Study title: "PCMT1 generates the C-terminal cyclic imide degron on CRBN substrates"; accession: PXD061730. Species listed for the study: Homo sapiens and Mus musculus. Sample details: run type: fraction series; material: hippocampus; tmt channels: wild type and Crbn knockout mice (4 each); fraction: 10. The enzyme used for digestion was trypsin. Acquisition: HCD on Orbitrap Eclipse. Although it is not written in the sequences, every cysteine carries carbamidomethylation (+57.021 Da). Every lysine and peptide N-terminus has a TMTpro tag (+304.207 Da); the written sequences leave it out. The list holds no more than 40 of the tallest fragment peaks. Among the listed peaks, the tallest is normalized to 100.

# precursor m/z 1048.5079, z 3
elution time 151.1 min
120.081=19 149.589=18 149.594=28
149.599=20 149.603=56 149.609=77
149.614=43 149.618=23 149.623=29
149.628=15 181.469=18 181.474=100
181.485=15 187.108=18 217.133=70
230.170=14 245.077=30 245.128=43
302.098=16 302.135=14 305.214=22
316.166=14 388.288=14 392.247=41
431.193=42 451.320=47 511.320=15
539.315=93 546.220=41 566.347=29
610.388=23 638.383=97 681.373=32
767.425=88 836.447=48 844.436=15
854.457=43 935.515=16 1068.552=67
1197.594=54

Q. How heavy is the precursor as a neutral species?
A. 3142.502 Da, found by subtracting 1.00728 from the m/z and multiplying the difference by 3.

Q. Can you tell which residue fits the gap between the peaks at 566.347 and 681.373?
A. Gap of 115.026 observed, consistent with residue mass 115.027 for aspartate (D).

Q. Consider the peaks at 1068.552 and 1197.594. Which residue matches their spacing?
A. A residue mass of 129.043, that of glutamate (E), matches the observed gap of 129.042.

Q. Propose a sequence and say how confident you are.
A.
1. SFVESVDEIPFADDVEDTYDDK (confidence 99%)

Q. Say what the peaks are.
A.
* 451.320 = y1
* 566.347 = y2
* 681.373 = y3
* 844.436 = y4
* 392.247 = b1
* 539.315 = b2
* 638.383 = b3
* 767.425 = b4
* 854.457 = b5
* 1068.552 = b7
* 1197.594 = b8
* 836.447 = b5-H2O
* 935.515 = b6-H2O
* 511.320 = a2
* 610.388 = a3
* 187.108 = int. SV
* 217.133 = int. PF-CO
* 245.077 = int. DE
* 245.128 = int. PF
* 302.098 = int. ADD
* 302.135 = int. SVD
* 316.166 = int. PFA
* 431.193 = int. PFAD
* 546.220 = int. PFADD
* 120.081 = imm. F
* 305.214 = intact tag